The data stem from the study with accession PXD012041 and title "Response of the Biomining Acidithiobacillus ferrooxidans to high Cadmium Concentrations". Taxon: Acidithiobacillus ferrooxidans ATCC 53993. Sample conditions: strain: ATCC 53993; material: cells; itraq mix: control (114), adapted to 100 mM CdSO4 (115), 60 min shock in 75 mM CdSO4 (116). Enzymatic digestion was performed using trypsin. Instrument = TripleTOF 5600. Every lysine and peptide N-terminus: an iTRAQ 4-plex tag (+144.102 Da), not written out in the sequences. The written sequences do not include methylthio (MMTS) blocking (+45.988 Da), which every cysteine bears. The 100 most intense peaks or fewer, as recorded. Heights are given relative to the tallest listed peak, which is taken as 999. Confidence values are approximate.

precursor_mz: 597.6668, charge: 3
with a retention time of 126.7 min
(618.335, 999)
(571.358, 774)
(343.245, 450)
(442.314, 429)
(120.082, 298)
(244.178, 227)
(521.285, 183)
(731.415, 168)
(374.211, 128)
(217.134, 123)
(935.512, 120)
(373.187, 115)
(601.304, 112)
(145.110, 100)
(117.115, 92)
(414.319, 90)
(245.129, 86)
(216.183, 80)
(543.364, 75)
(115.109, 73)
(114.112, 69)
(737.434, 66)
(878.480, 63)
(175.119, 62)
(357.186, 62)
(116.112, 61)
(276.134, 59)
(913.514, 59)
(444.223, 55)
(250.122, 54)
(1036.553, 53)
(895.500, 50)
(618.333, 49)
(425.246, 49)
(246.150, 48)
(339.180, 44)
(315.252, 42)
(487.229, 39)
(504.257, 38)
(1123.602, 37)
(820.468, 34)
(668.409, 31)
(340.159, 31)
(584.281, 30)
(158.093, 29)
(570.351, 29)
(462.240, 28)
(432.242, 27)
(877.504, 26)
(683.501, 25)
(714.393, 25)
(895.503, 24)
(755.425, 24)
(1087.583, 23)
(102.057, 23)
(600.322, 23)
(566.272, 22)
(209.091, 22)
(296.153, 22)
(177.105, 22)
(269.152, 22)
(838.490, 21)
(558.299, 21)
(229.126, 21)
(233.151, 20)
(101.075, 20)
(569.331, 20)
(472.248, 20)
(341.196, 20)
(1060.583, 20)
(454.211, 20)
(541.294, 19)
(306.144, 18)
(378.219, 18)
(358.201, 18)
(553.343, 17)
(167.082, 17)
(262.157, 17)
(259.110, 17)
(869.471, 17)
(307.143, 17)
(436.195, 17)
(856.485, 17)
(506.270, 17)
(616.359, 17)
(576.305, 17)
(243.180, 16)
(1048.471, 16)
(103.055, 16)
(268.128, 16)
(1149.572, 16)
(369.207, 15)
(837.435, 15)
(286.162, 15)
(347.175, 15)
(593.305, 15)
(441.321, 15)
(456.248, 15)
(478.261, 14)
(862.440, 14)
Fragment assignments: 175.119 is y1 +R; 374.211 is y3 +QA; 521.285 is y4 +F; 618.335 is y5 +P; 731.415 is y6 +L; 878.480 is y7 +F; 935.512 is y8 +G; 1036.553 is y9 +T; 1123.602 is y10 +S; 244.178 is b1 +V; 343.245 is b2 +V; 442.314 is b3 +V; 571.358 is b4 +E; 668.409 is b5 +P; 856.485 is b7 +ST; 913.514 is b8 +G; 1060.583 is b9 +F; 158.093 is y1-NH3; 229.126 is y2-NH3; 357.186 is y3-NH3; 504.257 is y4-NH3; 601.304 is y5-NH3; 714.393 is y6-NH3; 553.343 is b4-H2O; 737.434 is b6-H2O; 838.490 is b7-H2O; 895.500 is b8-H2O; 216.183 is a1; 315.252 is a2; 414.319 is a3; 543.364 is a4; 217.134 is int(PF-CO); 245.129 is int(PF); 276.134 is int(FQ); 306.144 is int(TGF); 373.187 is int(PFQ); 444.223 is int(PFQA); 120.082 is immonium F; 145.110 is whole tag; 114.112 is reporter; 115.109 is reporter; 116.112 is reporter; 117.115 is reporter
Best hit: VVVEPSTGFLPFQAR - 99%
Modified residues: only the fixed ones | Chemical formula: C81[13C]3H131N20[15N]O22 | Calculated mass: 1789.9849 Da | Precursor error: -3.5 ppm | Share of listed intensity explained: 81% | Bond coverage: 13 of 14 | Species: Acidithiobacillus ferrooxidans | Precursor neutral mass: 1789.979 Da | Order not fixed by the main ion series: Q13-A14